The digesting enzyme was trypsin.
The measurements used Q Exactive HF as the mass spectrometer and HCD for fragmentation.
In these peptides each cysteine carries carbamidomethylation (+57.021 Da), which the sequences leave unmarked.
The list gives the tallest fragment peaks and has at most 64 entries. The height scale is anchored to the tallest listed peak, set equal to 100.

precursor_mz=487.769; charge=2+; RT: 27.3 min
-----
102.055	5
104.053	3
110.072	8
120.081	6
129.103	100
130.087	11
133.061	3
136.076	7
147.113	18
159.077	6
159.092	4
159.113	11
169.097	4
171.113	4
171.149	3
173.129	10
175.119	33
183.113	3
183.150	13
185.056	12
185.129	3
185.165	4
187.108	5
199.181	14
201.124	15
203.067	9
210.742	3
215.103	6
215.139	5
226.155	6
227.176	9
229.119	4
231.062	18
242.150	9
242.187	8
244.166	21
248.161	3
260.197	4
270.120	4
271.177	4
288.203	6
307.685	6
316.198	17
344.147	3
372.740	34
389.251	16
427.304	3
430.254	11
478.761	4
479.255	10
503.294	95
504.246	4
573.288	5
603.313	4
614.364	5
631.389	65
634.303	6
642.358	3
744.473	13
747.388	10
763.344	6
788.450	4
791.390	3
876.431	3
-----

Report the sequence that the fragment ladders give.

The precursor sits at m/z 487.769 with charge 2+, so the neutral mass is 973.523 Da.

The y-ion series, read from the C-terminus, with a start of 19.018 (water plus a proton):
y1 175.119: +156.101 = R
y2 288.203: +113.084 = L/I
y3 389.251: +101.048 = T
y4 503.294: +114.043 = N
y5 631.389: +128.095 = K
y6 744.473: +113.084 = L/I
Gap between the last y ion and the whole peptide (MH+): 230.06 = a gap consistent with D + D

Start at 1.007 (a proton) and follow the b series from the N-terminus:
b2 231.062: +230.055 = a gap consistent with D + D
b3 344.147: +113.085 = L/I

Sequence with mass gaps: [230.055 Da]LKNTLR. I and L are not distinguished.

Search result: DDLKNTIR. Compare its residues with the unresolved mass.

DD weighs 230.054, for the gap of 230.055.
Its calculated mass is 973.519 Da, and the precursor gives 973.523.

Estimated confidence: very high, 99%
Annotated peaks:
175.119 → y1+
201.124 → int(DL-CO)
203.067 → a2+
215.139 → int(TI)
229.119 → int(DL)
231.062 → b2+
242.187 → int(LK)
271.177 → y2-NH3+
288.203 → y2+
307.685 → y5-NH3++
316.198 → y5++
344.147 → b3+
372.740 → y6++
389.251 → y3+
430.254 → y7++
478.761 → precursor-H2O++
479.255 → precursor-NH3++
503.294 → y4+
614.364 → y5-NH3+
631.389 → y5+
744.473 → y6+